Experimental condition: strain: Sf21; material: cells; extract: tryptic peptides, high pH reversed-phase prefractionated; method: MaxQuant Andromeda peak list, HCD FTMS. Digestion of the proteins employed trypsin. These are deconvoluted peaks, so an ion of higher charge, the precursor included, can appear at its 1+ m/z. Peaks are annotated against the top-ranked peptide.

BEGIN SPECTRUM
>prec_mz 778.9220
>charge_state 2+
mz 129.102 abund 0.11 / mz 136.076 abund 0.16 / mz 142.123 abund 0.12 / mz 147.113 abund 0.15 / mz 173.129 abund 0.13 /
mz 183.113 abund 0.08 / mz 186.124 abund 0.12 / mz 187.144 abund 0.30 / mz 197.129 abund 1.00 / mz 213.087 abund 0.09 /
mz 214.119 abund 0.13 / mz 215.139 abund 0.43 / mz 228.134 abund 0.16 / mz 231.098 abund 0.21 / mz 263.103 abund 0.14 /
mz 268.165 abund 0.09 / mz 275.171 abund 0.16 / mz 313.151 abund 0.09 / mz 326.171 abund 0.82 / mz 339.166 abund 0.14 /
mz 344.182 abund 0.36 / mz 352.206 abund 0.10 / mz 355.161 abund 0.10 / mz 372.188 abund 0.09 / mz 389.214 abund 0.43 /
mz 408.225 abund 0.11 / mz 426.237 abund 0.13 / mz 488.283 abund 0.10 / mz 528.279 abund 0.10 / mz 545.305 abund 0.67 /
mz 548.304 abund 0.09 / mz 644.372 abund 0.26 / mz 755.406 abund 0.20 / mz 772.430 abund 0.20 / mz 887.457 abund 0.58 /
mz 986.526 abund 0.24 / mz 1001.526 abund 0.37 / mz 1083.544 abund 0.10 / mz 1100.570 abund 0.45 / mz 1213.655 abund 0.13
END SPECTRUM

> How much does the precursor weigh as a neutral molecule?
With 1.00728 as the proton mass, (m/z − 1.00728) × 2 = 1555.829 Da.

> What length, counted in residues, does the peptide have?
It contains 15 residues.

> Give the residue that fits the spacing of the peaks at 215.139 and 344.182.
The gap comes to 129.043. The residue that fits is glutamate (E), residue mass 129.043.

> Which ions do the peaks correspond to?
y1+ 147.113
y3+ 275.171
y4+ 389.214
y5+ 488.283
y6+ 545.305
y7+ 644.372
y8+ 772.430
y9+ 887.457
y10+ 986.526
y11+ 1100.570
y12+ 1213.655
b2+ 215.139
b3+ 344.182
y1-H2O+ 129.102
y4-NH3+ 372.188
y6-NH3+ 528.279
y8-NH3+ 755.406
y11-NH3+ 1083.544
b2-H2O+ 197.129
b3-H2O+ 326.171
a2+ 187.144
internal NV-CO 186.124
internal TE-H2O 213.087
internal NV 214.119
internal IN 228.134
internal TE 231.098

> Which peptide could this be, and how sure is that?
1. LTEINVDQVGVNGAK (prob. 90%)